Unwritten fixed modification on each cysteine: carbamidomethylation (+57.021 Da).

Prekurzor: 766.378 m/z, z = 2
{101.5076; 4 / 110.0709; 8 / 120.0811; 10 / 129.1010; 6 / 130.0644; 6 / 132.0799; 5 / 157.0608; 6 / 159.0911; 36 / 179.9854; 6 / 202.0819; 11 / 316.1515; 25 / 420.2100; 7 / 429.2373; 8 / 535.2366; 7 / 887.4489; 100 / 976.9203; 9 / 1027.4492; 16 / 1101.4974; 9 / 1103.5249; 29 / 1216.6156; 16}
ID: SDILSEPGVVDSEGK
Match confidence: probable, 90%
PTMs: none
Matched intensity: 61%
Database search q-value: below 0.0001
Source protein: Uncharacterized protein (TGME49_225690, S8G5U5)
Organism: Toxoplasma gondii
Observed mass: 1530.741 Da
Peak annotations: 887.4489 y9, 1103.5249 y11, 316.1515 b3, 1216.6156 y12, 429.2373 b4, 535.2366 y5, 420.2100 y4, 129.1010 y1-H2O

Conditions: The biological source of the sample is Toxoplasma gondii ME49. The sample: strain: ME49; extract: in-gel tryptic digest. The sample was digested using trypsin. The mass spectrometer was Orbitrap Eclipse.